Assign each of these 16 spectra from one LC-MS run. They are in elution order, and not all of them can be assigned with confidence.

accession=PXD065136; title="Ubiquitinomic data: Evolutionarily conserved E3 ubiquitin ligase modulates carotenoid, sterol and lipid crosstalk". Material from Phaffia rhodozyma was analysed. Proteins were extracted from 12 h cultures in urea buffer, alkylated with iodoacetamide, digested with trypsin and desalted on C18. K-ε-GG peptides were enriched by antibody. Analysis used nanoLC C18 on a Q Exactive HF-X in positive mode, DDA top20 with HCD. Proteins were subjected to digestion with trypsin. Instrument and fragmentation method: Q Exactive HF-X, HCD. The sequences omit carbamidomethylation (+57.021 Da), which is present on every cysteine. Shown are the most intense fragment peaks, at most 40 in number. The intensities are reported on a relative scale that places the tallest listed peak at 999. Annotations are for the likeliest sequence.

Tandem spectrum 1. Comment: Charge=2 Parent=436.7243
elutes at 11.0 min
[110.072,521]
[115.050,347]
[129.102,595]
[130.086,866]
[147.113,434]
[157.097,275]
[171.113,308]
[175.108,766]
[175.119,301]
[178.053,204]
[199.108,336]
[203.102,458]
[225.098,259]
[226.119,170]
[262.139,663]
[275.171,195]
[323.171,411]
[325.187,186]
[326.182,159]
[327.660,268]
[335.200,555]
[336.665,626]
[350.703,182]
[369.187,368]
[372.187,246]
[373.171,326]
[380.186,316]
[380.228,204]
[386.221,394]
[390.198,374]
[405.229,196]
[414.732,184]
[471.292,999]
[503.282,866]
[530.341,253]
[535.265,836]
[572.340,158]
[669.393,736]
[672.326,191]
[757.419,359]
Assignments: 110.072 immonium H, 175.119 y1, 327.660 y5-H2O^2, 336.665 y5^2, 380.186 y6^2, 535.265 y4, 672.326 y5
Leading candidate: LSHSICR (95%)
Source protein: Large ribosomal subunit protein bL32m (A0A0F7SI80)

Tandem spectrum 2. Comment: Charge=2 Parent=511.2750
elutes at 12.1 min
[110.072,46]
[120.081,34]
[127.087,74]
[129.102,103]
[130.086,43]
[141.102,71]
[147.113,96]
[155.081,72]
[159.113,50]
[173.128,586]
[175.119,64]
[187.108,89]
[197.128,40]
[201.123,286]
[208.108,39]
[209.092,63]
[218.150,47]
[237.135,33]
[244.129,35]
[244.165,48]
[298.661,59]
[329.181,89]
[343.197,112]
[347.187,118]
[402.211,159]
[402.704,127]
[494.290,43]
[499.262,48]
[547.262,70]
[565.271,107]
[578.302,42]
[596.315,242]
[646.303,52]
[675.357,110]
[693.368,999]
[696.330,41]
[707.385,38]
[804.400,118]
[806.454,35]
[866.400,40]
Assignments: 110.072 immonium H, 129.102 y1-H2O, 130.086 y1-NH3, 147.113 y1, 173.128 a2, 201.123 b2, 298.661 y6^2, 329.181 b3, 347.187 y7^2, 402.211 y8-H2O^2, 402.704 y8-NH3^2, 499.262 y5, 547.262 int PPAGSH, 578.302 y6-H2O, 596.315 y6, 675.357 y7-H2O, 693.368 y7, 804.400 y8-NH3
Leading candidate: SLQPPAGSHK (99%)
Source protein: Ribokinase (A0A0F7SUF5)

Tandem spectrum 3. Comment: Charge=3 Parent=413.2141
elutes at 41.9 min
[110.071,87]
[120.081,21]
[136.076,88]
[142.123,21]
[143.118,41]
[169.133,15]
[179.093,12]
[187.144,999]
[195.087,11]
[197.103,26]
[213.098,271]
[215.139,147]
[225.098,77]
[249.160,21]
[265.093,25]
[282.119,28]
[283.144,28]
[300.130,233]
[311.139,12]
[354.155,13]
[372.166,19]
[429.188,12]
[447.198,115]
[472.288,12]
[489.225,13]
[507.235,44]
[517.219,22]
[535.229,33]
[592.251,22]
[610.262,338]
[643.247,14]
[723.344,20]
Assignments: 110.071 immonium H, 120.081 immonium F, 643.247 b6
Leading candidate: HEGGFDIVHVK (60%)

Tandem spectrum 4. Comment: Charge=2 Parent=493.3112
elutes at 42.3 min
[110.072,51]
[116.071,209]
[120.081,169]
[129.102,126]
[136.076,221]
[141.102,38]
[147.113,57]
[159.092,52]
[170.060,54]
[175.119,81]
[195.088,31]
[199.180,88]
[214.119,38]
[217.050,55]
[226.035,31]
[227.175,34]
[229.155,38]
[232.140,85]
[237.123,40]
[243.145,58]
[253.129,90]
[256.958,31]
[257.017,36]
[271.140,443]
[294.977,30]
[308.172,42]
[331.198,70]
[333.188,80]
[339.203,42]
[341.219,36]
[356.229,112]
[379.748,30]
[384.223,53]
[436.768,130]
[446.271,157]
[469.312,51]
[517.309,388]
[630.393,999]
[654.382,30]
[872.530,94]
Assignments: 175.119 y1, 232.140 y2, 333.188 y3, 339.203 b2-NH3, 356.229 b2, 436.768 y7^2, 446.271 y4, 469.312 b3, 517.309 y5, 630.393 y6, 872.530 y7
Leading candidate: LK[GG]LALTGR (99%)
Source protein: 40S ribosomal protein S4 (A0A0F7SUM4)

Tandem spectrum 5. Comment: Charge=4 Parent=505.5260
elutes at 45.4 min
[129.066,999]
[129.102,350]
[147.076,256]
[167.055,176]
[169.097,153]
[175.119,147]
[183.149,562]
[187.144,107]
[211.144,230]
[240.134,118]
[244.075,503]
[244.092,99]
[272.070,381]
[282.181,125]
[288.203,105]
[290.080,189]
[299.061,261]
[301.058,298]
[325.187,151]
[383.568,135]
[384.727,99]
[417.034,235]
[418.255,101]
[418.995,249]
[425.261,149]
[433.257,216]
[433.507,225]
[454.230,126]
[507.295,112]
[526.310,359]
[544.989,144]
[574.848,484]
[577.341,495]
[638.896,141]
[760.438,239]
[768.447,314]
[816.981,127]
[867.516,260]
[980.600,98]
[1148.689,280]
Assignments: 169.097 int PA, 175.119 y1, 183.149 int PL-CO, 211.144 int PL, 244.092 int NE, 272.070 b2-H2O, 282.181 int PAI, 288.203 y2, 290.080 b2, 325.187 int PLN, 383.568 y9^3, 384.727 y5^2, 425.261 y3, 433.257 y14^4, 433.507 y14^4 M+1, 454.230 int PLNE, 507.295 y12^3, 526.310 y4, 544.989 y13^3, 574.848 y9^2, 577.341 y14^3, 638.896 y10^2, 760.438 y12^2, 768.447 y5, 816.981 y13^2, 867.516 y6, 980.600 y7, 1148.689 y9
Leading candidate: ECPLNEKPAIVK[GG]THLR (99%)
Source protein: 40s ribosomal protein s15 (A0A0F7SH42)

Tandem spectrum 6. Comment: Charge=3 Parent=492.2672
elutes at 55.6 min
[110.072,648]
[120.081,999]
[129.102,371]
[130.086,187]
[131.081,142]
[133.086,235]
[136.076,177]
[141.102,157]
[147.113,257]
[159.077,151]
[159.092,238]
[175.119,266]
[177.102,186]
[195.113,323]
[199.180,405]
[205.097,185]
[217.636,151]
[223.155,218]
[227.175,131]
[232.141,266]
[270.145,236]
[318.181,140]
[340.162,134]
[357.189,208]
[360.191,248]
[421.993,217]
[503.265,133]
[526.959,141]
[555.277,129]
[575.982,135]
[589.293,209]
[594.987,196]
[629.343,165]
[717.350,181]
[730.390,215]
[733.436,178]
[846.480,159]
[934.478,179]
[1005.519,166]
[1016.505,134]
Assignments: 110.072 immonium H, 120.081 immonium F, 129.102 y1-H2O, 130.086 y1-NH3, 147.113 y1, 340.162 b2-NH3, 357.189 b2, 503.265 y9^2, 629.343 y5, 730.390 y6, 934.478 y8, 1005.519 y9
Leading candidate: NK[GG]IAGFTTHLMK (99%)
Source protein: 40s ribosomal protein s17 (A0A0F7SNK2)

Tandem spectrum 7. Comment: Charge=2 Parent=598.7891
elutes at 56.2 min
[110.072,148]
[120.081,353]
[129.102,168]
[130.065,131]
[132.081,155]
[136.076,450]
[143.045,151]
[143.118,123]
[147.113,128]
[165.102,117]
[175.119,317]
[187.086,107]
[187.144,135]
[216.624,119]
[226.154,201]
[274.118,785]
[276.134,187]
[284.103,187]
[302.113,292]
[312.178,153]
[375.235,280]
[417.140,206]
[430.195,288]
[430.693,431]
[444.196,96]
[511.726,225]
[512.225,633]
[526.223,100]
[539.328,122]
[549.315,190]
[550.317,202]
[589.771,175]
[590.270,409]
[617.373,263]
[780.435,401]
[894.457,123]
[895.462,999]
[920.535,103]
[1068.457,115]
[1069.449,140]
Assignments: 136.076 immonium Y, 175.119 y1, 274.118 a2, 284.103 b2-H2O, 302.113 b2, 375.235 y3, 417.140 b3, 590.270 p-NH3^2, 617.373 y4, 780.435 y5, 895.462 y6
Leading candidate: DWDYK[GG]SLR (99%)
Source protein: Serine hydroxymethyltransferase (A0A0F7SJC7)

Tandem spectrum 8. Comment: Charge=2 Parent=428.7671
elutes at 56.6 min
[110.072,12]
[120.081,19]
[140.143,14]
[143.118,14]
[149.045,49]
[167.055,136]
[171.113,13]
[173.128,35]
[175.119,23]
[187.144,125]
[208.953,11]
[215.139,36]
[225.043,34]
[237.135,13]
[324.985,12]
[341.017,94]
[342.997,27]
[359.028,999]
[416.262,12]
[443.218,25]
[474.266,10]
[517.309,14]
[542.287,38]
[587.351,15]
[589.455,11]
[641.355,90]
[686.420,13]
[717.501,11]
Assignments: 143.118 a2, 171.113 b2, 175.119 y1, 474.266 y4, 587.351 y5, 686.420 y6
Leading candidate: VAVLEIGR (90%)
Source protein: PolyC-binding proteins alphaCP-1 and related KH domain proteins (A0A0F7SSP8)

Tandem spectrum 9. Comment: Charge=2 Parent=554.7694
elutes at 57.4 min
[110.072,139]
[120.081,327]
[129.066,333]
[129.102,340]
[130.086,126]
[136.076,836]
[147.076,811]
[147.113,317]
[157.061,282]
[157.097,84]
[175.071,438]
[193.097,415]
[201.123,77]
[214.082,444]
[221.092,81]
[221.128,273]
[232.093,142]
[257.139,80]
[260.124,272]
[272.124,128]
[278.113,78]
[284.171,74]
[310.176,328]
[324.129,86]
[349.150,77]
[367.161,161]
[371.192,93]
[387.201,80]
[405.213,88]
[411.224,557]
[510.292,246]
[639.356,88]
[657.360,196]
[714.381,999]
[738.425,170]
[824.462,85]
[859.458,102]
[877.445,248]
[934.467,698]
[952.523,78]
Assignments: 120.081 immonium F, 129.102 y1-H2O, 130.086 y1-NH3, 136.076 immonium Y, 147.076 a2, 147.113 y1, 157.061 b2-H2O, 175.071 b2, 193.097 int GY-CO, 201.123 int VT, 214.082 b3-H2O, 221.092 int GY, 232.093 b3, 278.113 int GYG, 310.176 y2, 405.213 int GFVT, 411.224 y3, 510.292 y4, 639.356 y5-H2O, 657.360 y5, 714.381 y6, 877.445 y7, 934.467 y8
Leading candidate: SSGYGFVTYK (99%)
Source protein: FOG: RRM domain (A0A0F7SM49)

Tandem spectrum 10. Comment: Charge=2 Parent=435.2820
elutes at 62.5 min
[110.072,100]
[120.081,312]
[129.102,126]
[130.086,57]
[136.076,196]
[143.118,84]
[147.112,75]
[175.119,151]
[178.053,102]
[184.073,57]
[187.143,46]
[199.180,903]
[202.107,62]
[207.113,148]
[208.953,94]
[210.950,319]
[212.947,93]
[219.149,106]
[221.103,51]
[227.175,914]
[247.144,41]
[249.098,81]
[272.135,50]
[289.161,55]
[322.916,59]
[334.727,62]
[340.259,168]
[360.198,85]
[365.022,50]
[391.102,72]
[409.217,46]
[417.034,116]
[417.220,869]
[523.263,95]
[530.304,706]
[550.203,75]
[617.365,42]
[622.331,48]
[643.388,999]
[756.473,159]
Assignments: 175.119 y1, 199.180 a2, 227.175 b2, 272.135 y3-NH3, 289.161 y3, 340.259 b3, 360.198 y4, 417.220 y5, 530.304 y6, 643.388 y7, 756.473 y8
Leading candidate: ILLLGAGGR (99%)
Source protein: Aminoimidazole ribonucleotide synthetase (A0A0F7SFQ7)

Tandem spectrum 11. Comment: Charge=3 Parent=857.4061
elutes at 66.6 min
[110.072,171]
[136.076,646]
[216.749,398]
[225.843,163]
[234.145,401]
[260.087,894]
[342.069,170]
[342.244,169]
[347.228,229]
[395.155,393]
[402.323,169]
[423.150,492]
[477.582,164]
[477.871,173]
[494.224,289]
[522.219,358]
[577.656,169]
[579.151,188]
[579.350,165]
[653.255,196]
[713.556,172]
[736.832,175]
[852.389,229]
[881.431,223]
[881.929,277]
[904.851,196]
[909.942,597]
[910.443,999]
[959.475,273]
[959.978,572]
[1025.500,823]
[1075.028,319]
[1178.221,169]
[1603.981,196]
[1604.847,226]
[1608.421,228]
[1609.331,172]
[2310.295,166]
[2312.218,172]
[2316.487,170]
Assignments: 110.072 immonium H, 136.076 immonium Y, 234.145 y2, 260.087 b3, 347.228 y3, 395.155 a4, 423.150 b4, 494.224 a5, 522.219 b5, 653.255 b6, 881.431 y16^2, 881.929 y16^2 M+1, 909.942 y17^2, 910.443 y17^2 M+1, 959.475 y18^2, 959.978 y18^2 M+1
Leading candidate: SGDYVMVGPEHVMTHDNTGPVISK (90%)
Source protein: Homoaconitase, mitochondrial (A0A0F7SF17)

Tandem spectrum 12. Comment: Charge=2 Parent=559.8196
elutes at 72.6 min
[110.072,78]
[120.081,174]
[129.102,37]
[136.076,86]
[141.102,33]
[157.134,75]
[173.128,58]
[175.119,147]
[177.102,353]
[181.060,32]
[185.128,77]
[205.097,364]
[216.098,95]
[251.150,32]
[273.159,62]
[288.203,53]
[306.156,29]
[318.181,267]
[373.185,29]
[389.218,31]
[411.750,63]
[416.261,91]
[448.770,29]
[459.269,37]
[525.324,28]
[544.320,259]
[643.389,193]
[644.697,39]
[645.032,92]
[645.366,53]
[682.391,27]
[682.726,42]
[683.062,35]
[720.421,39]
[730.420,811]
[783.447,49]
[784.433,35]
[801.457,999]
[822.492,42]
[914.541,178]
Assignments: 120.081 immonium F, 157.134 int IA-CO, 175.119 y1, 177.102 a2, 185.128 int IA, 205.097 b2, 288.203 y2, 318.181 b3, 389.218 b4, 416.261 y3, 448.770 y8-H2O^2, 544.320 y4, 643.389 y5, 730.420 y6, 783.447 y7-H2O, 784.433 y7-NH3, 801.457 y7, 914.541 y8
Leading candidate: GFIASVQQLR (99%)
Source protein: Isoleucine--tRNA ligase, cytoplasmic (A0A0F7SKY3)

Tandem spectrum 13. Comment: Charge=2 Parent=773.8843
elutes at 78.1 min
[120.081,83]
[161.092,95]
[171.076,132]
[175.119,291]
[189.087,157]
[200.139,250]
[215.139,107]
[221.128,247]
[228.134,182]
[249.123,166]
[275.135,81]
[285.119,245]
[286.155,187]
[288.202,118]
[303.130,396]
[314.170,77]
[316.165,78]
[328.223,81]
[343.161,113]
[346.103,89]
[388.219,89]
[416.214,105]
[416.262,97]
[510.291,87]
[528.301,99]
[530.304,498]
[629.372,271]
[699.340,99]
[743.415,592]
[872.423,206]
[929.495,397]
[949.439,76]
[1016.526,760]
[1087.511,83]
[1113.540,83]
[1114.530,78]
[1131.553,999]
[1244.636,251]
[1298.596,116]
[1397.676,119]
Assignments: 161.092 a2, 171.076 b2-H2O, 175.119 y1, 189.087 b2, 200.139 int NL-CO, 228.134 int NL, 275.135 a3, 285.119 b3-H2O, 288.202 y2, 303.130 b3, 343.161 int NLD, 388.219 a4, 416.214 b4, 416.262 y3, 530.304 y4, 629.372 y5, 743.415 y6, 929.495 y7, 1016.526 y8, 1113.540 y9-H2O, 1114.530 y9-NH3, 1131.553 y9, 1244.636 y10
Leading candidate: STNLDSWNVNQLR (99%)
Source protein: Predicted GTPase-activating protein (A0A0F7SID3)

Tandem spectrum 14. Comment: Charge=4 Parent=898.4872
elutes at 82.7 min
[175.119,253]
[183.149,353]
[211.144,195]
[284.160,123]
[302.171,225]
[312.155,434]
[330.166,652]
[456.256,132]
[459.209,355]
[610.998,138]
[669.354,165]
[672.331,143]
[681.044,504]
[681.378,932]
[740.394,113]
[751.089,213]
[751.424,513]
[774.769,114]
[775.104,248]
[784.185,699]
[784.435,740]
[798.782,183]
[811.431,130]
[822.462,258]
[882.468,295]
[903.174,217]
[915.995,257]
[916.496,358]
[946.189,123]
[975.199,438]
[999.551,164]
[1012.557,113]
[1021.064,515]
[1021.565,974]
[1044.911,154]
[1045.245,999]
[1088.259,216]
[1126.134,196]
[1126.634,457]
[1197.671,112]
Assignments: 175.119 y1, 302.171 a3, 312.155 b3-H2O, 330.166 b3, 456.256 int K[GG]AAA, 459.209 b4, 610.998 y16^3, 669.354 int PISEK[GG], 681.044 y18^3, 681.378 y18^3 M+1, 740.394 int PISEK[GG]A, 751.089 y20^3, 751.424 y20^3 M+1, 774.769 y21^3, 775.104 y21^3 M+1, 915.995 y16^2, 916.496 y16^2 M+1, 1012.557 y27^3, 1021.064 y18^2, 1021.565 y18^2 M+1, 1044.911 y28^3, 1126.134 y20^2, 1126.634 y20^2 M+1
Leading candidate: [Acetyl]-SSIEPISEK[GG]AAAPIPLPTSSRPTPTTYTPLRR (90%)
Source protein: Carboxypeptidase s (A0A0F7ST41)

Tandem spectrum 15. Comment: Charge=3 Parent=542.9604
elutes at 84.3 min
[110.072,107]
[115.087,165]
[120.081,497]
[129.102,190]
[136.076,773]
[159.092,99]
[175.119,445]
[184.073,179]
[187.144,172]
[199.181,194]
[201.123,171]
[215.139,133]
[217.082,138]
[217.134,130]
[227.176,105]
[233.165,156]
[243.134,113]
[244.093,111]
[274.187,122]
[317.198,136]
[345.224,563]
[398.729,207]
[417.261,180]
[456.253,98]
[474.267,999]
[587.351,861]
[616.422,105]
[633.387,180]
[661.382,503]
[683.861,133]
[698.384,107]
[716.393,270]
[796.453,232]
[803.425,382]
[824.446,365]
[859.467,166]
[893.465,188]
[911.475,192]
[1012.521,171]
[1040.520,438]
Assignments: 120.081 immonium F, 136.076 immonium Y, 175.119 y1, 215.139 int EL-CO, 217.082 int SE, 233.165 a2, 243.134 int EL, 274.187 y2, 345.224 y3, 417.261 b3, 456.253 y4-H2O, 474.267 y4, 587.351 y5, 633.387 a5, 661.382 b5, 683.861 y11^2, 698.384 y6-H2O, 716.393 y6, 796.453 a6, 803.425 y7, 824.446 b6, 893.465 b7-H2O, 911.475 b7, 1012.521 a8, 1040.520 b8
Leading candidate: FLRPFYSELEAVR (99%)
Source protein: 26S proteasome regulatory subunit RPN1 (A0A0F7SQA7)

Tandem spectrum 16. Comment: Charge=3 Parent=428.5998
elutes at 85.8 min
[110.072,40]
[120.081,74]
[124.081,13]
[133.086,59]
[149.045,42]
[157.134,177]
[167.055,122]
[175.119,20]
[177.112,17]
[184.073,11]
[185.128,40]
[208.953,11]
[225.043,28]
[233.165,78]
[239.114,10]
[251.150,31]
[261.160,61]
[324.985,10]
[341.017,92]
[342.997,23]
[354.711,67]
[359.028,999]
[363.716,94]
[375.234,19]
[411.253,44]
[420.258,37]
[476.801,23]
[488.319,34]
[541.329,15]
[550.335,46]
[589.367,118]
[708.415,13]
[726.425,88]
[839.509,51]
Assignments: 110.072 immonium H, 120.081 immonium F, 157.134 a2, 175.119 y1, 185.128 b2, 354.711 y6-H2O^2, 363.716 y6^2, 375.234 y3, 411.253 y7-H2O^2, 420.258 y7^2, 476.801 y8^2, 488.319 y4, 541.329 y9-H2O^2, 550.335 y9^2, 589.367 y5, 708.415 y6-H2O, 726.425 y6, 839.509 y7
Leading candidate: ALFLLHTISLR (99%)
Source protein: Queuosine 5'-phosphate N-glycosylase/hydrolase (A0A0F7SJX0)